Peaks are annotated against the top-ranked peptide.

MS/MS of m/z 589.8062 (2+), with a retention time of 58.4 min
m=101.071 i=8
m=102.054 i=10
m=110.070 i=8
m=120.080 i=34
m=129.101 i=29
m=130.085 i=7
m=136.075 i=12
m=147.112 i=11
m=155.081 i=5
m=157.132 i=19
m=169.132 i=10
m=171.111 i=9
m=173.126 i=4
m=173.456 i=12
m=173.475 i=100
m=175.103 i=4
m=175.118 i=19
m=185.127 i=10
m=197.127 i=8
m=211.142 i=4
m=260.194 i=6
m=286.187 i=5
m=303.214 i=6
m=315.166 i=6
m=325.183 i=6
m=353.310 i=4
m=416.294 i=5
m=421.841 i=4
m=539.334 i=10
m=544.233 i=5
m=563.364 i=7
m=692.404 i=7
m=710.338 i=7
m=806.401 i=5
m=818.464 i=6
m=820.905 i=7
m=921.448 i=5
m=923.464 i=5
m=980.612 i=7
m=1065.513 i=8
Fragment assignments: 147.112 y1 +K | 260.194 y2 +L | 416.294 y4 +VG | 563.364 y5 +F | 692.404 y6 +E | 130.085 y1-NH3 | 155.081 b2-H2O | 120.080 Imm-F
Sequence: TAAENEFVGLK
Posterior probability: 85%
Close rivals: -
Mods: none
Molecular formula: C52H83N13O18
Calculated mass: 1177.5979 Da
Error: -0.0 ppm
Matched intensity: 18%
Bonds covered: 5 of 10
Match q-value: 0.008
Source protein: Keratin, type II cytoskeletal 2 oral (KRT76, Q01546)
Measured neutral mass: 1177.598 Da

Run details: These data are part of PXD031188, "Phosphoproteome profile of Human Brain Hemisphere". Sample: Homo sapiens. Conditions of this sample: material: brain, cerebellar vermis; hemisphere: left; extract: TiO2 phosphopeptide enrichment. Enzymatic digestion was performed using trypsin. Spectra from Orbitrap Fusion, fragmentation method HCD.